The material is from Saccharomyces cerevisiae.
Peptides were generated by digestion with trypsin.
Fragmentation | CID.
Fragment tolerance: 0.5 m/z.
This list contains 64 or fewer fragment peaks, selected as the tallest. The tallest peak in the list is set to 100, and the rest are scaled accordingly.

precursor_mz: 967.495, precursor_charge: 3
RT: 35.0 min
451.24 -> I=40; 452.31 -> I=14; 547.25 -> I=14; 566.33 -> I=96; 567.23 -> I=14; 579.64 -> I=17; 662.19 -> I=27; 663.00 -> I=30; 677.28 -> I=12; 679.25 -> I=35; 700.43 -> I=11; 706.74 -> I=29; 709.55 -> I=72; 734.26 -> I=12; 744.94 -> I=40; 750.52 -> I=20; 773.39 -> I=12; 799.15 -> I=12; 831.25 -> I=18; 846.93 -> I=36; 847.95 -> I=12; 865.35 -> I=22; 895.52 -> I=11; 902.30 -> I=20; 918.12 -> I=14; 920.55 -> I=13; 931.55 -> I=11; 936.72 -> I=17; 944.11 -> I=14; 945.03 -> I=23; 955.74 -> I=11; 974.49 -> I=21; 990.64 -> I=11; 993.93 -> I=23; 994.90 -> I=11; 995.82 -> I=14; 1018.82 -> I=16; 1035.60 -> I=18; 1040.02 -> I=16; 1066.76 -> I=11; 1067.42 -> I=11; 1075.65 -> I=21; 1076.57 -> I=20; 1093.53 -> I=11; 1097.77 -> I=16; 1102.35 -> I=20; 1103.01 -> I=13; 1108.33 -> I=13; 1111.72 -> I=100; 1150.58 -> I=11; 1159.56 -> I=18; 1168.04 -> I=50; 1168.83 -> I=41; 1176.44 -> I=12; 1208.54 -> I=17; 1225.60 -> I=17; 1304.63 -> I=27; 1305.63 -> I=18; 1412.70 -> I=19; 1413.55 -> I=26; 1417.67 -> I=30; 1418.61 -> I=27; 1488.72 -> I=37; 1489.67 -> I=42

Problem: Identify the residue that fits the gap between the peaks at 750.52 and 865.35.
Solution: Difference 114.83, in line with aspartate (D) (residue mass 115.03).

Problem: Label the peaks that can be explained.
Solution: y1 = 451.24; y1 isotope = 452.31; b2 = 547.25; y2 = 566.33; y2 isotope = 567.23; y3 = 679.25; b10-H2O(2+) = 700.43; y10(2+) = 706.74; b10(2+) = 709.55; b11(2+) = 744.94; y4 = 750.52; b12(2+) = 773.39; y12(2+) = 799.15; b13(2+) = 846.93; y5 = 865.35; b14-H2O(2+) = 895.52; b15-H2O(2+) = 945.03; b6 = 974.49; y7 = 1093.53; b18(2+) = 1111.72; b19(2+) = 1168.04; b8 = 1176.44; y8 = 1208.54; b9 = 1304.63; b9 isotope = 1305.63; y10 = 1412.70; b10 = 1417.67; b10 isotope = 1418.61; b11 = 1488.72; b11 isotope = 1489.67

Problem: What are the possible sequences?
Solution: (itraq8)-EIDPSQTTQLAGM(ox)DVEDALDK(itraq8)
How sure: 0.99

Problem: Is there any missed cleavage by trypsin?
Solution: It has none.

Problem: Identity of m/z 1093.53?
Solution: For m/z 1093.53, the assignment is y7: the last 7 residues (VEDALDK), charge 1+.